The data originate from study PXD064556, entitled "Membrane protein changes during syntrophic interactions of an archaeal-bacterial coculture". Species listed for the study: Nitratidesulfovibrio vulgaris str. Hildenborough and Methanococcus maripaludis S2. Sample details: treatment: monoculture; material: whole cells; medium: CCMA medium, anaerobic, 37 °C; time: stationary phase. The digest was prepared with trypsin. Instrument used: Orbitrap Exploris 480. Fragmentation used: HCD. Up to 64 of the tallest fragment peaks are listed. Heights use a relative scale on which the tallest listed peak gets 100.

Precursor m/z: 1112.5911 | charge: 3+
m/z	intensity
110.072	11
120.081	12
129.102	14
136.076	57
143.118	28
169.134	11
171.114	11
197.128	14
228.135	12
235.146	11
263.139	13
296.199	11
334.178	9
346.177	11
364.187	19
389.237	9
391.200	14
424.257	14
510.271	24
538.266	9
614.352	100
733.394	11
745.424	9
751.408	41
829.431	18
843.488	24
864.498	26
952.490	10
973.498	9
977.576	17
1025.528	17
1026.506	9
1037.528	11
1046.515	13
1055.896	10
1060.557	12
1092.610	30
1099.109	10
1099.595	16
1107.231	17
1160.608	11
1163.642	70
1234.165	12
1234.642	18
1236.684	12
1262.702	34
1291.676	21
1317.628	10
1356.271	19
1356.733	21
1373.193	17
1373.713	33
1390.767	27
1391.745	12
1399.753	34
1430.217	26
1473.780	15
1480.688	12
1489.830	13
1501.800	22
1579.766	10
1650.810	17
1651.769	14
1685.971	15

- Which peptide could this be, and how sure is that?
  {"GIYGFSGETNIGHVFAPVVQVADILHPQLEK": 0.99}

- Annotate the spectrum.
  y3+ 389.24
y5+ 614.35
y6+ 751.41
y7+ 864.50
y8+ 977.58
y9+ 1092.61
y10+ 1163.64
y11+ 1262.70
y12+ 1390.77
y13+ 1489.83
y13++ 745.42
y15+ 1685.97
y15++ 843.49
y20++ 1099.11
y26++ 1399.75
y28++ 1501.80
b2+ 171.11
b3+ 334.18
b4+ 391.20
b5+ 538.27
b15+ 1579.77
b16+ 1650.81
b19++ 973.50
b20++ 1037.53
y1-H2O+ 129.10
y6-H2O+ 733.39
a2+ 143.12
a5+ 510.27
PV-CO internal 169.13
PV internal 197.13
NI internal 228.14
PVV internal 296.20
PVVQ internal 424.26
immonium H 110.07
immonium F 120.08
immonium Y 136.08

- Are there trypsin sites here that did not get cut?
  Zero.